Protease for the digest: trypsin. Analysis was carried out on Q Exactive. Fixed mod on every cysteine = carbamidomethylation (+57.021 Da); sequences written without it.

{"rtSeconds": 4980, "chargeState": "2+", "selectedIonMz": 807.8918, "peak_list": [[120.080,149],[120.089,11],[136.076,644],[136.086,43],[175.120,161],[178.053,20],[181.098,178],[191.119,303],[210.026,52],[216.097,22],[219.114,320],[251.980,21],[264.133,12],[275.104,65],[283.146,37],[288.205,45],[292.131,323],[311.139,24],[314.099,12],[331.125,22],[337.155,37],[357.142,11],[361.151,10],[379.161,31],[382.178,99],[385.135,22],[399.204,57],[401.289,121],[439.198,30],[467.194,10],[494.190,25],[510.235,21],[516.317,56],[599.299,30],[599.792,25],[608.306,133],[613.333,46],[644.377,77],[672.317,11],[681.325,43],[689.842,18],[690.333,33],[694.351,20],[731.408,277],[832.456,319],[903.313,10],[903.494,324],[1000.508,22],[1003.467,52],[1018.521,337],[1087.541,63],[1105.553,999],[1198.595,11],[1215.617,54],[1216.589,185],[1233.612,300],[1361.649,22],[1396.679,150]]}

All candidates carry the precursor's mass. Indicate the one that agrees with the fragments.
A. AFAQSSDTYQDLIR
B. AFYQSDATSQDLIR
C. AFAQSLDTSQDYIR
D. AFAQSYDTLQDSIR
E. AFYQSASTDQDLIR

AFYQSDATSQDLIR (B).

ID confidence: firm, 99%
Matched peaks:
120.080,imm(F)
136.076,imm(Y)
175.120,y1+
191.119,a2+
216.097,internal QS
219.114,b2+
264.133,internal YQ-CO
283.146,internal FY-CO
288.205,y2+
292.131,internal YQ
311.139,internal FY
331.125,internal QSD
361.151,internal YQS-H2O
379.161,internal YQS
382.178,b3+
401.289,y3+
439.198,internal FYQ
494.190,internal YQSD
510.235,b4+
516.317,y4+
608.306,y11-H2O++
644.377,y5+
689.842,y12-H2O++
690.333,y12-NH3++
731.408,y6+
832.456,y7+
903.494,y8+
1000.508,y9-H2O+
1018.521,y9+
1087.541,y10-H2O+
1105.553,y10+
1216.589,y11-NH3+
1233.612,y11+
1396.679,y12+